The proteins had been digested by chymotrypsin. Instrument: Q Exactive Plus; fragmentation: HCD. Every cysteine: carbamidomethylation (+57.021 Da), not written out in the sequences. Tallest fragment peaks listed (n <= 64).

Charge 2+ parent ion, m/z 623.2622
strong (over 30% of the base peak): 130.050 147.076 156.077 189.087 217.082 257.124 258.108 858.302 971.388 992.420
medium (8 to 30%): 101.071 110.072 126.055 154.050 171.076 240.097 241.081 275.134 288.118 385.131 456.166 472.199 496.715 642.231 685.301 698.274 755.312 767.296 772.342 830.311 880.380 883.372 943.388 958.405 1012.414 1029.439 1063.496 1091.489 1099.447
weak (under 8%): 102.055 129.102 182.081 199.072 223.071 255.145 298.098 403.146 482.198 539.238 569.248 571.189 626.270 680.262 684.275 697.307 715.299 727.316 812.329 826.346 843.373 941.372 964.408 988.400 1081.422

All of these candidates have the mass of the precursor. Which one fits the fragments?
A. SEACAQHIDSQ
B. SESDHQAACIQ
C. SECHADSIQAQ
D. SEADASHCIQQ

D, that is, SEADASHCIQQ.

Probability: 99%
Identified fragments: {"101.07": "Q immonium", "102.06": "E immonium", "110.07": "H immonium", "130.05": "y1-NH3", "147.08": "y1", "189.09": "a2", "199.07": "b2-H2O", "217.08": "b2", "257.12": "y2-H2O", "258.11": "y2-NH3", "275.13": "y2", "288.12": "b3", "298.10": "internal HC", "385.13": "b4-H2O", "403.15": "b4", "456.17": "internal ASHC", "539.24": "internal HCIQ", "680.26": "b7-H2O", "685.30": "y5", "698.27": "b7", "755.31": "y6-NH3", "772.34": "y6", "826.35": "y7-NH3", "830.31": "a8", "843.37": "y7", "858.30": "b8", "941.37": "y8-NH3", "943.39": "a9", "958.41": "y8", "971.39": "b9", "1012.41": "y9-NH3", "1029.44": "y9", "1099.45": "b10"}